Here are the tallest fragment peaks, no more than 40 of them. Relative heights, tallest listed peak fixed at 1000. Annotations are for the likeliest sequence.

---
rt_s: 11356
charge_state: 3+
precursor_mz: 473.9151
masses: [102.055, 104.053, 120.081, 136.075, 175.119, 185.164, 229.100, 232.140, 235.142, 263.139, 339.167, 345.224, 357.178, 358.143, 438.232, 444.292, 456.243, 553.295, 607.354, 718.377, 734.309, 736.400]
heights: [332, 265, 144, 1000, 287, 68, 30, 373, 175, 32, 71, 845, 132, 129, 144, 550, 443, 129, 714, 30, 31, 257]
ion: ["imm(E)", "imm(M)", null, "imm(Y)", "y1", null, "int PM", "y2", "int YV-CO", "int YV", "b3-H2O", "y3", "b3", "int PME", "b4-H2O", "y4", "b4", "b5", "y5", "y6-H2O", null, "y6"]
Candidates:
- QLDVPMEYVLGR	0.99
Formula: C63H102N16O19S | Precursor error: +0.5 ppm | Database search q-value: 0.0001 | Source protein: DNA-directed RNA polymerase subunit beta (rpoB, Q88QP2) | Location: 289-300 | Taxon: Pseudomonas putida | Precursor neutral mass: 1418.723 Da

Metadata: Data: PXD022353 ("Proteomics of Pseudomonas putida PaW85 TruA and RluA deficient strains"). Sample from Pseudomonas putida KT2440. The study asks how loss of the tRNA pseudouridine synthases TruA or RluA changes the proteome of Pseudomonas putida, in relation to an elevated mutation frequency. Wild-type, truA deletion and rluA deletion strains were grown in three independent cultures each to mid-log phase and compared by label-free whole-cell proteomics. Sample details: strain: PaW85 (KT2440 isogenic); material: whole cells; genotype: rluA deletion; medium: M9 glucose + casamino acids; time: mid-log phase. The protease here was trypsin. The instrument was LTQ Orbitrap XL.